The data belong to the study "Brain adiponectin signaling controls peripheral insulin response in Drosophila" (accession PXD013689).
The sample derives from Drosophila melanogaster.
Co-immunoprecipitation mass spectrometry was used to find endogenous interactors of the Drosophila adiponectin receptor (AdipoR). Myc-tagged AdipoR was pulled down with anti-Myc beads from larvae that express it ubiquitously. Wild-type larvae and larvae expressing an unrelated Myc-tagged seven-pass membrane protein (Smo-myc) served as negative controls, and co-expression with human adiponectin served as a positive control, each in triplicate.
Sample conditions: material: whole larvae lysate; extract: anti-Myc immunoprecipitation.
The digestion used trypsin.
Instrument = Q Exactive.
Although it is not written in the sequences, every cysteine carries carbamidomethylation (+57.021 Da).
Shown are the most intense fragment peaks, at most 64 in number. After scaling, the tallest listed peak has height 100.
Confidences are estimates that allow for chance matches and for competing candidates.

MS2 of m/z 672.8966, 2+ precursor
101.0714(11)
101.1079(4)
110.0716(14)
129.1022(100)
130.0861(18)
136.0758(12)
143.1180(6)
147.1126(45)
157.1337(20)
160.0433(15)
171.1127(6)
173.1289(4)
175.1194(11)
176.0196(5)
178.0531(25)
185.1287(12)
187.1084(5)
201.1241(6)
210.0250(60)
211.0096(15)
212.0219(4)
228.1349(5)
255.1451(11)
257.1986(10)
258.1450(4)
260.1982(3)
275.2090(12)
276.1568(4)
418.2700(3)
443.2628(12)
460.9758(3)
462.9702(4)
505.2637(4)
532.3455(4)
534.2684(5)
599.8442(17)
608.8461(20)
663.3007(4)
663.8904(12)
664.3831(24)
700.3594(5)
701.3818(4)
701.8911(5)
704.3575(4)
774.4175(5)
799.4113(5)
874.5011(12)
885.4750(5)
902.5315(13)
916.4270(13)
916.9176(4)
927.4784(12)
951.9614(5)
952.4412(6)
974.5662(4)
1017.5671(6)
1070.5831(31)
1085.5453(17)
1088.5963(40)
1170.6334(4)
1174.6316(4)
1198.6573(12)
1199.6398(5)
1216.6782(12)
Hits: {"KKADQEISGLKK": "99%"}
PTMs: none
Formula: C58H105N17O19
Mass error: +1.0 ppm
Bonds covered: 8 of 11
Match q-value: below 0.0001
Neutral mass: 1343.779 Da
Residues the ladder does not order: Q5-E6, S8-L10
Assignments: 129.1022 -> y1-H2O, 147.1126 -> y1, 1088.5963 -> y10, 1070.5831 -> b10, 664.3831 -> prec-NH3++, 608.8461 -> y11++, 130.0861 -> y1-NH3, 599.8442 -> b11++, 902.5315 -> y8, 275.2090 -> y2, 443.2628 -> b4, 1198.6573 -> b11, 1216.6782 -> y11, 663.8904 -> prec-H2O++, 101.0714 -> Q immonium, 257.1986 -> b2, 1017.5671 -> y9, 1199.6398 -> y11-NH3, 700.3594 -> b6, 258.1450 -> internal-ISG, 532.3455 -> y5, 101.1079 -> a1
Probable co-eluting peptide: VSVREPMQTGIK/2 at m/z 672.87, with 187.1084 -> b2, 260.1982 -> y2, 774.4175 -> y7, 799.4113 -> b7, 927.4784 -> b8, 1085.5453 -> b10